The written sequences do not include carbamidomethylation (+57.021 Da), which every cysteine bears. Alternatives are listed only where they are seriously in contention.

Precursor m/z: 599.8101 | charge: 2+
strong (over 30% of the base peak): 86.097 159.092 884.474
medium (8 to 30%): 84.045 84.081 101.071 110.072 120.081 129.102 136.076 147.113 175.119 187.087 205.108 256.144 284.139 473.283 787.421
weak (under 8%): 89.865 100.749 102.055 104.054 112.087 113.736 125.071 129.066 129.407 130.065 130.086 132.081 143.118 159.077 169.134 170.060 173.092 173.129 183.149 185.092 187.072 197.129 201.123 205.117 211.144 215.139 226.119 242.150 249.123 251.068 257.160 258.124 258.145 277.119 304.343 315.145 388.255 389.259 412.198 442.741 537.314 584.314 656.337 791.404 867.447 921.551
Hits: {"GAWPWQAQVR": "confident, 98%"}
PTMs: none; Elemental formula: C56H79N17O13; Cleavages seen: 5 of 9; Measured neutral mass: 1197.606 Da
Peak annotations: Q-17 immonium at 84.045; a2 at 101.071; R-17 immonium at 112.087; b2 at 129.066; W immonium at 159.092; y1 at 175.119; y2-17 at 257.160; b3 at 315.145; b4 at 412.198; y7^2 at 442.741; y4 at 473.283; y5-17 at 584.314; y6 at 787.421; y7-17 at 867.447; y7 at 884.474

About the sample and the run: Digested with trypsin. Acquired on Q Exactive.